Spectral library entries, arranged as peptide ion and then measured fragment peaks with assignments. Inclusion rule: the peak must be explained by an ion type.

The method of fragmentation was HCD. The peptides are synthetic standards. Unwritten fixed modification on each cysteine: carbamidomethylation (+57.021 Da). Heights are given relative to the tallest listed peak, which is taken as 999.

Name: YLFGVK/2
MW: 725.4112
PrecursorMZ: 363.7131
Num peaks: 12
120.081 474 imm. F
129.102 724 y1-H2O
130.086 218 y1-NH3
136.076 999 imm. Y
147.113 491 y1
205.097 64 int FG
246.181 83 y2
249.160 958 a2
277.154 213 b2
303.202 193 y3
450.271 947 y4
563.354 515 y5
Confidence: 98%